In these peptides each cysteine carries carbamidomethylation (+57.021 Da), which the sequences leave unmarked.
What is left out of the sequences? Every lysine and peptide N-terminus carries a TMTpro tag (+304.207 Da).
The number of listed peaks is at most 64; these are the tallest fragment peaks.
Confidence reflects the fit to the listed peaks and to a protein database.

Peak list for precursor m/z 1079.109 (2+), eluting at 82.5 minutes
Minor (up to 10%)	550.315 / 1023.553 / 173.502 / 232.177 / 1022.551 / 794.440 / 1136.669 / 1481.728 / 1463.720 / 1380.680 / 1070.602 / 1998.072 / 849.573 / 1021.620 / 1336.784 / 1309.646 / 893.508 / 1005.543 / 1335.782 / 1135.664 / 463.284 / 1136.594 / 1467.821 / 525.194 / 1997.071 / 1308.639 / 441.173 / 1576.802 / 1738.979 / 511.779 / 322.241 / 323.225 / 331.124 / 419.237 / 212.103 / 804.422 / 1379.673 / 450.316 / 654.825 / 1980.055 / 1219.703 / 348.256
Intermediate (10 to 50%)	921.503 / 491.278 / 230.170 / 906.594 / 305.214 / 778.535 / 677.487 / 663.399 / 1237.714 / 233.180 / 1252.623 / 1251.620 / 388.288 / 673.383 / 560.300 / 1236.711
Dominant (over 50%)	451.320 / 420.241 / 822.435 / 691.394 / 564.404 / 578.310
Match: DASLMVTNDGATILK, 0.99
Molecular formula: C81[13C]14H163N19[15N]4O30S | Monoisotopic mass: 2156.2008 Da | Intensity explained: 81% | Bond coverage: 14 of 14 | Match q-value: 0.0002 | Protein match: T-complex protein 1 subunit beta (Cct2, Q5XIM9) | Protein's organism: Rattus norvegicus | Observed mass: 2156.203 Da
Interpreted peaks: {"y1": 451.320, "b1": 420.241, "b5": 822.435, "b4": 691.394, "y2": 564.404, "b3": 578.310, "b6": 921.503, "b2": 491.278, "y6": 906.594, "tag ion": 305.214, "y4": 778.535, "y3": 677.487, "a4": 663.399, "b9 isotope": 1252.623, "b9": 1251.620, "b4-H2O": 673.383, "b3-H2O": 560.300, "y9": 1236.711, "a3": 550.315, "b7 isotope": 1023.553, "b7": 1022.551, "a5": 794.440, "precursor-NH3(2+)": 1070.602, "y5": 849.573, "y7": 1021.620, "y10 isotope": 1336.784, "b10 isotope": 1309.646, "a6": 893.508, "y10": 1335.782, "y8": 1135.664, "a2": 463.284, "b8": 1136.594, "b10": 1308.639, "internal-TND": 331.124, "b5-H2O": 804.422, "b11": 1379.673}

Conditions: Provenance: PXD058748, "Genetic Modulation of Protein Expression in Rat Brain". The biological material was derived from Rattus norvegicus. Sample conditions: material: whole brain. Enzymatic digestion was performed using trypsin. Spectra from Orbitrap Fusion, fragmentation method HCD.